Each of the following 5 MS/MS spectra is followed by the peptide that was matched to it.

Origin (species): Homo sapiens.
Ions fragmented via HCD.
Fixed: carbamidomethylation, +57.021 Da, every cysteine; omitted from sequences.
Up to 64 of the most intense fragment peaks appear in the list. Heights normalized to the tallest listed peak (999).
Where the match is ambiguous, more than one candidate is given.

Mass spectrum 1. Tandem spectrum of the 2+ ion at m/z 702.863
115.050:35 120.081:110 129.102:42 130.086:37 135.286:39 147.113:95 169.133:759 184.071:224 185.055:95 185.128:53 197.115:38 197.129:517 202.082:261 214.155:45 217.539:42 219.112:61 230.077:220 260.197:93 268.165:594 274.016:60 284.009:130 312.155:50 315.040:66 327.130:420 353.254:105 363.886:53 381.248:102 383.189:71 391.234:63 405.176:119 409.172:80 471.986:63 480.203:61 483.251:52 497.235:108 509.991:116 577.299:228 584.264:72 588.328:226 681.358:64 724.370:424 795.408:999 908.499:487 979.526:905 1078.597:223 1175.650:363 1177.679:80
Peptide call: NDPVAIAFADMLK (confident)
PTMs: none
Molecular formula: C63H101N15O19S
From protein: Tropomodulin-2 (TMOD2, Q9NZR1)
Ion assignments:
120.081: immonium F
129.102: y1-H2O
130.086: y1-NH3
147.113: y1
169.133: int PV-CO
185.128: int AI
197.129: int PV
202.082: a2
219.112: int AF
230.077: b2
260.197: y2
268.165: int PVA
312.155: int DPV
327.130: b3
381.248: int PVAI
391.234: y3
405.176: int AFAD
409.172: b4-NH3
497.235: b5
577.299: y5
588.328: y11++
681.358: b7
724.370: y6
795.408: y7
908.499: y8
979.526: y9
1078.597: y10
1175.650: y11

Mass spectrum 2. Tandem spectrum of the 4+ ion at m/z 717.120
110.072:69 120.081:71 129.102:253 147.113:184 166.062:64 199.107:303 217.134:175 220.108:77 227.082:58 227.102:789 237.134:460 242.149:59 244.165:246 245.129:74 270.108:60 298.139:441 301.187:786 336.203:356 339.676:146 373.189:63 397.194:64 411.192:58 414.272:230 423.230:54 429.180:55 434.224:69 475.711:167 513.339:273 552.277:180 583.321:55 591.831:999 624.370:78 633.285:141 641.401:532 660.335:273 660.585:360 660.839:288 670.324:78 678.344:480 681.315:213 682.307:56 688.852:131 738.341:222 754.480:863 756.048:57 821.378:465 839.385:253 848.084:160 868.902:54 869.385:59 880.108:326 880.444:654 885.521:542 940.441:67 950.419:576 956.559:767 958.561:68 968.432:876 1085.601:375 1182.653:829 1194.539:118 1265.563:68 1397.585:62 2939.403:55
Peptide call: [Carbamyl]-RQGKAQVEIVTDGEEPAEMIQVLGPK (fairly confident)
PTMs: carbamylation on the N-terminus
Molecular formula: C122H205N35O42S
From protein: Macrophage-capping protein (CAPG, P40121)
Ion assignments:
129.102: y1-H2O
147.113: y1
244.165: y2
298.139: int EPA
301.187: y3
373.189: int MIQ
414.272: y4
429.180: int PAEM
513.339: y5
583.321: y11-NH3++
591.831: y11++
624.370: y6-NH3
641.401: y6
670.324: int PAEMIQ
754.480: y7
885.521: y8
1085.601: y10
1182.653: y11

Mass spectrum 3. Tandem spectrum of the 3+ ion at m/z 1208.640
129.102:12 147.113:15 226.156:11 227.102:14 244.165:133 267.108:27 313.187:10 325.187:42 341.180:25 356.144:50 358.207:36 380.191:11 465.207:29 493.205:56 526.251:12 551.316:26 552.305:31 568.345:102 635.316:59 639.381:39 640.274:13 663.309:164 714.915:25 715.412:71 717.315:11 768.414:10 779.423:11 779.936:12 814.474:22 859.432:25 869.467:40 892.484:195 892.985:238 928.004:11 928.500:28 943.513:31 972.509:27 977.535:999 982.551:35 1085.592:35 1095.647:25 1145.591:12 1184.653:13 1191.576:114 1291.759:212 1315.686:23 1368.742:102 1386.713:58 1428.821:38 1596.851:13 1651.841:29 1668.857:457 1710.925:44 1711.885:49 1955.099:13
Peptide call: [Carbamyl]-KIWHHTFYNELRVAPEEHPTLLTEAPLNPK (fairly confident)
PTMs: carbamylation on the N-terminus
Molecular formula: C167H251N45O46
Ion assignments:
129.102: y1-H2O
147.113: y1
226.156: y2-H2O
244.165: y2
325.187: int PLN
341.180: y3-NH3
356.144: int PEE
358.207: y3
465.207: int EHPT
493.205: int PEEH
551.316: y5-NH3
568.345: y5
639.381: y6
768.414: y7
869.467: y8
982.551: y9
1095.647: y10
1651.841: b12-NH3
1668.857: b12

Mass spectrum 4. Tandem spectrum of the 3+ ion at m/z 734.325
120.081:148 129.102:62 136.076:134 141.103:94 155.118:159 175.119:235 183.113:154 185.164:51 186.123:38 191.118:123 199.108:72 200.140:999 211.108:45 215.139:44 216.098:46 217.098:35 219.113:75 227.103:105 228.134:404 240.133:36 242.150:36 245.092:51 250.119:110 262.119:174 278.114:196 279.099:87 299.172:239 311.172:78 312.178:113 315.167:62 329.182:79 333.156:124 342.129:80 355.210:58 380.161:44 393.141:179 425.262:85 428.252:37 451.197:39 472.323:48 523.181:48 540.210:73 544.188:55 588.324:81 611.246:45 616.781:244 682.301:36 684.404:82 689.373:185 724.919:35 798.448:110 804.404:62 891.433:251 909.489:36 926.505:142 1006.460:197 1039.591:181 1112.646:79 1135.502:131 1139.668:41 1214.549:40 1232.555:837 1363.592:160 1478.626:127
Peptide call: NIAFNYDMPEDSDTYLHR (confident)
PTMs: none
Molecular formula: C96H137N25O33S
From protein: Spliceosome RNA helicase DDX39B (DDX39B, Q13838)
Ion assignments:
120.081: immonium F
136.076: immonium Y
175.119: y1
191.118: int AF-CO
199.108: int PE-CO
200.140: a2
211.108: b2-NH3
219.113: int AF
227.103: int PE
228.134: b2
250.119: int NY-CO
262.119: int FN
278.114: int NY
279.099: int YD
299.172: b3
312.178: y2
333.156: int AFN
342.129: int PED
393.141: int NYD
425.262: y3
540.210: int FNYD
544.188: int PEDSD
588.324: y4
616.781: y10++
682.301: y11++
689.373: y5
804.404: y6
891.433: y7
1006.460: y8
1135.502: y9
1214.549: y10-H2O
1232.555: y10
1363.592: y11
1478.626: y12

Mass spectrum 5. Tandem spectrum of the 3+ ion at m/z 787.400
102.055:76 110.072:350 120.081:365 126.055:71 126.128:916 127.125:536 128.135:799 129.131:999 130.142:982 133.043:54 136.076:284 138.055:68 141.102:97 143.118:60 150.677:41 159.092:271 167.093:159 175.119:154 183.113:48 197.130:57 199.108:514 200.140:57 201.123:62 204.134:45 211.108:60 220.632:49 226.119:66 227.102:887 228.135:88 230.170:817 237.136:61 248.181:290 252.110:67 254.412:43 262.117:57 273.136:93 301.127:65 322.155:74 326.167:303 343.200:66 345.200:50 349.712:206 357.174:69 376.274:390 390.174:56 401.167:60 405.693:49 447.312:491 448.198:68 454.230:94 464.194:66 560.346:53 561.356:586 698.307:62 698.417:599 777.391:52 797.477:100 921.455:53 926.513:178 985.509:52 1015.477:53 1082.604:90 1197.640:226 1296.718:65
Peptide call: PEVKFNWYVDGVEVHNAKTK (fairly confident)
PTMs: none
Molecular formula: C109H162N28O31
Ion assignments:
102.055: immonium E
110.072: immonium H
120.081: immonium F
136.076: immonium Y
159.092: immonium W
199.108: a2
227.102: b2
326.167: b3
401.167: int DGVE
448.198: int FNW
464.194: int NWY
797.477: y7
926.513: y8
1082.604: y10
1197.640: y11
1296.718: y12